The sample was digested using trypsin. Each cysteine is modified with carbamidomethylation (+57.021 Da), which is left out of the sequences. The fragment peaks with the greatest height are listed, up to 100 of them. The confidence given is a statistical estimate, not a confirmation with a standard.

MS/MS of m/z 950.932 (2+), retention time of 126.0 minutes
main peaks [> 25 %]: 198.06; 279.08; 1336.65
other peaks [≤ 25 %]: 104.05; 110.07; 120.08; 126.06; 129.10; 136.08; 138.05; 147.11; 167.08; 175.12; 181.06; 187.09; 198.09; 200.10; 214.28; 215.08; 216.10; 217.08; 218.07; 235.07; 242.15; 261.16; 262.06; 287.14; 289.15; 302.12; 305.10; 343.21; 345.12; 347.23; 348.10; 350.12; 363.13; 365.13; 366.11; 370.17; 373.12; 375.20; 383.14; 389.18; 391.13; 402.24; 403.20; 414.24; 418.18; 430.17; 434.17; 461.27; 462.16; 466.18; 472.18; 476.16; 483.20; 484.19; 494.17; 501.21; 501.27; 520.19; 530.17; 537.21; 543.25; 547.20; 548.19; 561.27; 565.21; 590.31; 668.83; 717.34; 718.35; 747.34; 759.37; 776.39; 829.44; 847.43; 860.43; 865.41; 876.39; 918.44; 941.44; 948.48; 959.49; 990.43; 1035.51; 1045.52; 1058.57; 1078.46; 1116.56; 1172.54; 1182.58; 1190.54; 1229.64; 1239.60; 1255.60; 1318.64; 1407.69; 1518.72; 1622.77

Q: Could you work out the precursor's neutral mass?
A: From (m/z − 1.00728) × 2 we get 1899.849 Da.

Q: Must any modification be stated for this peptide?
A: Yes, it is modified: oxidation on M1 and oxidation on M2.

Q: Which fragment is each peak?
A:
147.11: y1
347.23: y3
461.27: y4
590.31: y5
776.39: y6
847.43: y7
948.48: y8
1035.51: y9
1182.58: y10
1239.60: y11
1336.65: y12
668.83: y12(2+)
1407.69: y13
366.11: b3
494.17: b4
565.21: b5
129.10: y1-H2O
759.37: y6-NH3
1318.64: y12-H2O
1518.72: y14-NH3
302.12: b3-CH4SO
348.10: b3-H2O
430.17: b4-CH4SO
476.16: b4-H2O
501.21: b5-CH4SO
547.20: b5-H2O
548.19: b5-NH3
990.43: b10-CH4SO
466.18: a4
537.21: a5
200.10: AQ internal
389.18: PGFS internal
418.18: M(+15.99)AQA internal
561.27: PGFSTA internal
104.05: immonium M
120.08: immonium F

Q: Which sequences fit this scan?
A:
#1 M(+15.99)M(+15.99)AQAPGFSTAWENSLK (secure, 99%)

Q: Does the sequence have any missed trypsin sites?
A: No, none.

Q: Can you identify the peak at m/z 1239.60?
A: m/z 1239.60 is identified as y11, representing the last 11 residues (GFSTAWENSLK), charge 1+.

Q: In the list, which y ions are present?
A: y1, y3, y4, y5, y6, y7, y8, y9, y10, y11, y12 and y13.

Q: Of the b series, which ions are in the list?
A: b3, b4 and b5.